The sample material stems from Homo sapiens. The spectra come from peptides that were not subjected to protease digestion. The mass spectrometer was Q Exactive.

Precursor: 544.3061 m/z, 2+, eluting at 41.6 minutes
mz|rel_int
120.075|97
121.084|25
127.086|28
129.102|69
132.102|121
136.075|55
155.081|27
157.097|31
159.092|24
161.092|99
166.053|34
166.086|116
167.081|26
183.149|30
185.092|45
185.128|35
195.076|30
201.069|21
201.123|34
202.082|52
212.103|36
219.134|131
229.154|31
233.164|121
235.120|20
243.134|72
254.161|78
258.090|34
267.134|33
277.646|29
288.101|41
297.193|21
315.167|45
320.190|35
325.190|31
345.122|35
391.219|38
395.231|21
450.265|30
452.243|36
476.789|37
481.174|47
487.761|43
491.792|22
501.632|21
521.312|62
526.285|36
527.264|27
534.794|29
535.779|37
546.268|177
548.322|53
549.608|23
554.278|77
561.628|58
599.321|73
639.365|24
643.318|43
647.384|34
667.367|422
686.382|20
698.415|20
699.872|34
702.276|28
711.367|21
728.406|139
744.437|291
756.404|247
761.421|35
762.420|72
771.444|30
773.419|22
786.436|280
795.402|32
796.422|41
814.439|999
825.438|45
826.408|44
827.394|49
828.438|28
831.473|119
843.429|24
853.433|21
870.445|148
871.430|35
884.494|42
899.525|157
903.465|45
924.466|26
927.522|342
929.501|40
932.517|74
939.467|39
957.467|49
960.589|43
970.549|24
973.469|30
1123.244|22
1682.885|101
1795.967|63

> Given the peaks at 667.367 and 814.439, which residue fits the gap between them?
The gap amounts to 147.072; the matching residue is phenylalanine (F) at residue mass 147.068.

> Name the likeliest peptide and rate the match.
RPHYLFLAA (0.99)

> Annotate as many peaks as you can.
161.09 (y2), 254.16 (b2), 391.22 (b3), 554.28 (b4), 277.65 (b4^2), 667.37 (b5), 814.44 (b6), 927.52 (b7), 796.42 (b6-18), 526.29 (a4), 786.44 (a6), 899.53 (a7), 136.08 (imm. Y)

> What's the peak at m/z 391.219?
m/z 391.219: b3, the first 3 residues (RPH), charge 1+.

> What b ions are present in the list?
b2, b3, b4, b5, b6 and b7.